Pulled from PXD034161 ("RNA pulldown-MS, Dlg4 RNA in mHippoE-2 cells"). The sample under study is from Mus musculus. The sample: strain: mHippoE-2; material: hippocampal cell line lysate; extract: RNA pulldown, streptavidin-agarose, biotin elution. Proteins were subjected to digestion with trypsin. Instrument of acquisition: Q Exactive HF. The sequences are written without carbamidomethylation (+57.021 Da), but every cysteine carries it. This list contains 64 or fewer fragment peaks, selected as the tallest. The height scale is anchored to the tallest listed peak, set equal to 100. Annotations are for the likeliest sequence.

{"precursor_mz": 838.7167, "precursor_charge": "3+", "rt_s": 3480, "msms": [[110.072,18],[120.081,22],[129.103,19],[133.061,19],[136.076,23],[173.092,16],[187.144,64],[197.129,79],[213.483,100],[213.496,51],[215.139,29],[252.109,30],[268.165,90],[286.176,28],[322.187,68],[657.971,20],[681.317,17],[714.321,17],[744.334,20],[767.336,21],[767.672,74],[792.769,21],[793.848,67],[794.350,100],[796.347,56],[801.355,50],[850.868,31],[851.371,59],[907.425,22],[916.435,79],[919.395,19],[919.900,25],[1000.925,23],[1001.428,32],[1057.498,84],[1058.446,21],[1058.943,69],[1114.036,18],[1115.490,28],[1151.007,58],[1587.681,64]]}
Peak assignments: Imm-H at 110.07, Imm-F at 120.08, Imm-Y at 136.08, a2 at 187.14, b2-18 at 197.13, b2 at 215.14, b3-18 at 268.17, b3 at 286.18, y2 at 322.19, y5 at 681.32, y19^3 at 767.34, y13^2 at 793.85, y13^2 M+1 at 794.35, y6 at 796.35, y14^2 at 850.87, y14^2 M+1 at 851.37, y15^2 at 919.40, y15^2 M+1 at 919.90, y16^2 at 1000.93, y16^2 M+1 at 1001.43, y17^2 at 1058.45
Proposed peptides:
* LTALDYHNPSGFNCKDETEFR (0.99)
Mods: only the fixed ones | Molecular formula: C109H160N30O37S | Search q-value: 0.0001